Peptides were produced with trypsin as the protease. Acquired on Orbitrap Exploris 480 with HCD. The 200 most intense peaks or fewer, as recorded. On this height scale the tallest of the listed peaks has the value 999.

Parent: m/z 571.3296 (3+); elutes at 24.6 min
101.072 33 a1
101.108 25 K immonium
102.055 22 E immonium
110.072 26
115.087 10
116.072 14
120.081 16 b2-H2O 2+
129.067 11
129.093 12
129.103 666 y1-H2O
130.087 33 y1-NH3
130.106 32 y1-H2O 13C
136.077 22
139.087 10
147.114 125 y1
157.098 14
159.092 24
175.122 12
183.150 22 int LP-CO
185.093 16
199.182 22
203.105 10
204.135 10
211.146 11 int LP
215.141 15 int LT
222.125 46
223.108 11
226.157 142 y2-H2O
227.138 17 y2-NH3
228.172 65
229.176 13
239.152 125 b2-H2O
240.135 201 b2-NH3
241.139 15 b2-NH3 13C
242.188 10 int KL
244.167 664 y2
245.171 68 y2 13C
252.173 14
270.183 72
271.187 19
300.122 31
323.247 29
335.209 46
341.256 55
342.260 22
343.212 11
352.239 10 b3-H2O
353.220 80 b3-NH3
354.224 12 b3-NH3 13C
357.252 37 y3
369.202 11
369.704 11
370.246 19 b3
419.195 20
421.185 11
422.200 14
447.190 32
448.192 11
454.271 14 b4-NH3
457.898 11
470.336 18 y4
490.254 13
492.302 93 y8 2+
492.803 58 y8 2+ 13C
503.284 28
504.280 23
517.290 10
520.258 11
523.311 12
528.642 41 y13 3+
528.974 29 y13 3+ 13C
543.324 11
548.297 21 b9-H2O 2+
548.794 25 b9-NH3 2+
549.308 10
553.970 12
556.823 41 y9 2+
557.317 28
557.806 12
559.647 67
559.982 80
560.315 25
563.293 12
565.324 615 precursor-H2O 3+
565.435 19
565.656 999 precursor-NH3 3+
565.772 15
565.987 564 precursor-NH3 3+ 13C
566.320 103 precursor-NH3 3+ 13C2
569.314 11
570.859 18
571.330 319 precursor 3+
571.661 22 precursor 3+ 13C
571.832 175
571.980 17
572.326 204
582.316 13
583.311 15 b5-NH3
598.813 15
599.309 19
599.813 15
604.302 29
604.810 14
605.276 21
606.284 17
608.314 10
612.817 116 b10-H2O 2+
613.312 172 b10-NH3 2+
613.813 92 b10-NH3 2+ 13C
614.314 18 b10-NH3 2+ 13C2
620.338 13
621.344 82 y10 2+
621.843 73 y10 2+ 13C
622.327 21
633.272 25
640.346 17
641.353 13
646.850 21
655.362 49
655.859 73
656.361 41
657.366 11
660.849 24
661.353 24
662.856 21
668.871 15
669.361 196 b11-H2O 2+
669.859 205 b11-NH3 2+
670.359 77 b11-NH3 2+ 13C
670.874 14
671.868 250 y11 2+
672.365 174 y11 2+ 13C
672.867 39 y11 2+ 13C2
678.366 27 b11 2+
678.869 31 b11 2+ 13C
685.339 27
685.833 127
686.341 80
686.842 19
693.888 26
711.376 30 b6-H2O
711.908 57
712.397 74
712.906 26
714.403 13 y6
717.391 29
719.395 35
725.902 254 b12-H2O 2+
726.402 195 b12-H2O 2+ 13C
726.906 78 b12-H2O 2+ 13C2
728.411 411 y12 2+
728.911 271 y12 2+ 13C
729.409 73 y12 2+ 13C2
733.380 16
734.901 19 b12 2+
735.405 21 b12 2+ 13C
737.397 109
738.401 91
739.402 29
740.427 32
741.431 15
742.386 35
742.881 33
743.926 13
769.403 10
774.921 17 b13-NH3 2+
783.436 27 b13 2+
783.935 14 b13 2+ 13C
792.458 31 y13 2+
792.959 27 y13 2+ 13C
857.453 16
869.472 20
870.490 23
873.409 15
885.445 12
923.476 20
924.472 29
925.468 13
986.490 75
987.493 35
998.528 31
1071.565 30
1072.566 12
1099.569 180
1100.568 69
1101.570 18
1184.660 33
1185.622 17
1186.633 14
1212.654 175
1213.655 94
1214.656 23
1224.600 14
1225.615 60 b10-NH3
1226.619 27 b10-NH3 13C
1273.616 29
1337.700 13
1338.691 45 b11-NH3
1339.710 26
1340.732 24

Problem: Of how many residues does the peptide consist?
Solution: Peptide length = 14 residues.

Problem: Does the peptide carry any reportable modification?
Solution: No.

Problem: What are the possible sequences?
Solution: QKLTEELRDEILPK
Confidence: almost certain, 99%
Lower-ranked matches: nothing close
Another precursor seems to contribute: VKLPSDFWPHGEVAK [z=3] - b2 228.172, b3 341.256, y5 503.284, y6 640.346, y7 737.397, y8 923.476